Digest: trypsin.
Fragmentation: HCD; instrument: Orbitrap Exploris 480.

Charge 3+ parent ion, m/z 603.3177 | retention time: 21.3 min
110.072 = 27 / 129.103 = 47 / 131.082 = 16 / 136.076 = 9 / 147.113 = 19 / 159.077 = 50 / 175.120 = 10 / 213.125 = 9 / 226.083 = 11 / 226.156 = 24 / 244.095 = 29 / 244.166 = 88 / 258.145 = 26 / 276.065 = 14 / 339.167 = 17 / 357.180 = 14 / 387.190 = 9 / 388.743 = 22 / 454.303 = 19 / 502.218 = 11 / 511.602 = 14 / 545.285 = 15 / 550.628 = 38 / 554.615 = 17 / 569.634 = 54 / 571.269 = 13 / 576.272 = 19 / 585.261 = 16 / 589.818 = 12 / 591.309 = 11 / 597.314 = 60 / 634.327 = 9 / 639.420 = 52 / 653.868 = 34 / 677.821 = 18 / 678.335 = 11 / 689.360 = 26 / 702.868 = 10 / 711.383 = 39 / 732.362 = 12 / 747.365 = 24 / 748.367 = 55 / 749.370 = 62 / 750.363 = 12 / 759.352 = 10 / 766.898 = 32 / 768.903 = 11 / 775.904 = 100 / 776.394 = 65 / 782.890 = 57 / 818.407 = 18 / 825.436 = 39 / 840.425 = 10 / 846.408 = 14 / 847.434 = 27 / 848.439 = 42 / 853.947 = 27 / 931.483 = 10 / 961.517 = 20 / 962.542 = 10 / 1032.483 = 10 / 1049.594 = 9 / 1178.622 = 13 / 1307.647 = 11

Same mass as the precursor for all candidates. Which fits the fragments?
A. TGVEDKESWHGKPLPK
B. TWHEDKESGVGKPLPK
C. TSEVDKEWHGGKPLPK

Answer: A (TGVEDKESWHGKPLPK). How many b and y ions does each candidate match? 21 for A, 8 for B and 8 for C.

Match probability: 0.99
Interpreted peaks:
mz,ion
775.904,y13²⁺
244.166,y2
597.314,p-H2O³⁺
782.890,b14²⁺
569.634,y15³⁺
639.420,y6
159.077,b2
129.103,y1-H2O
711.383,y12²⁺
825.436,y14²⁺
550.628,y14³⁺
653.868,y11²⁺
766.898,y13-H2O²⁺
110.072,H immonium
853.947,y15²⁺
258.145,b3
226.156,y2-H2O
388.743,y7²⁺
454.303,y4
147.113,y1
677.821,b12²⁺
585.261,b10²⁺
131.082,a2
1178.622,y10
589.818,y10²⁺
502.218,b5
702.868,y12-NH3²⁺
759.352,b7
387.190,b4
1049.594,y9